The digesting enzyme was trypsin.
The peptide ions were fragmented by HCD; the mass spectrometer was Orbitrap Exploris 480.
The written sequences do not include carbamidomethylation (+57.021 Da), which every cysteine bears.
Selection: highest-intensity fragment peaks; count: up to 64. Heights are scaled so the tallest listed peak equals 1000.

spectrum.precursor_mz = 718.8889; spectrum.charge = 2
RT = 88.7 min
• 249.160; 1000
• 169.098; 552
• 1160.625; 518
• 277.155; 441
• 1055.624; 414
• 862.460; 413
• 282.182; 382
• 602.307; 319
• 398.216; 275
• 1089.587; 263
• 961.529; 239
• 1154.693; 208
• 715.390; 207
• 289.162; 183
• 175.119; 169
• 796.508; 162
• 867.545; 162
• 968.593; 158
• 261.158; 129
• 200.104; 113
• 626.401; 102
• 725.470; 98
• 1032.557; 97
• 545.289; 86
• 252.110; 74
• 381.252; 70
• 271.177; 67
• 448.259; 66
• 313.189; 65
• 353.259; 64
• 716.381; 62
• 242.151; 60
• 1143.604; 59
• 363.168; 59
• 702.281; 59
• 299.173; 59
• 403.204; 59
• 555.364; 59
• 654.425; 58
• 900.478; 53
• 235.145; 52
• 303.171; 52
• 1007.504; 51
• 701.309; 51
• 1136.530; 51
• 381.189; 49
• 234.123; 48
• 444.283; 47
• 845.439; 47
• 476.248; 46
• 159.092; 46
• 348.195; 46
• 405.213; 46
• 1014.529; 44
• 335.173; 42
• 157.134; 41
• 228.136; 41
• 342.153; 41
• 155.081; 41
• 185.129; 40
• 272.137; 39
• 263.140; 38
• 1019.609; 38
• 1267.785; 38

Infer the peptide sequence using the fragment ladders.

Precursor neutral mass is 1435.763 Da (m/z 718.8889, charge state 2+).

Stepping through the y ions from the C-terminus, beginning from water plus a proton (19.018):
y2 261.158: +242.140 = a gap that fits E + L/I, or K + N (order open)
y3 398.216: +137.058 = H
y4 545.289: +147.073 = F
y5 602.307: +57.018 = G
y6 715.390: +113.083 = L/I
y7 862.460: +147.070 = F
y8 961.529: +99.069 = V
y9 1032.557: +71.028 = A
y10 1089.587: +57.030 = G
y11 1160.625: +71.038 = A
The last y ion falls 276.15 short of MH+, which corresponds to a gap that fits L/I + Y (order open)

b-ion ladder, read starting at the N-terminus, from a single proton (1.007):
b2 277.155: +276.148 = a gap that fits L/I + Y (order open)
b3 348.195: +71.040 = A
b4 405.213: +57.018 = G
b5 476.248: +71.035 = A

Putting the steps together: <gap 276.148>AGAVFLGFH<gap 242.140>. This is not a full sequence. L is written for L/I.

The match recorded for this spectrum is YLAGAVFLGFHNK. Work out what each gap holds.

Gap 276.148 -> YL (276.147)
Gap 242.140 -> NK (242.138)
Total: 1435.761 Da calculated, 1435.763 Da from the precursor.

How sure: 99%
Identified fragments: 157.134 internal-LA-CO | 185.129 internal-LA | 200.104 internal-AGA | 228.136 internal-GAV | 242.151 internal-LAG | 249.160 a2+ | 252.110 internal-HN | 261.158 y2+ | 277.155 b2+ | 299.173 internal-AGAV | 313.189 internal-LAGA | 348.195 b3+ | 381.189 y3-NH3+ | 398.216 y3+ | 405.213 b4+ | 448.259 a5+ | 476.248 b5+ | 545.289 y4+ | 602.307 y5+ | 715.390 y6+ | 845.439 y7-NH3+ | 862.460 y7+ | 961.529 y8+ | 1032.557 y9+ | 1089.587 y10+ | 1143.604 y11-NH3+ | 1160.625 y11+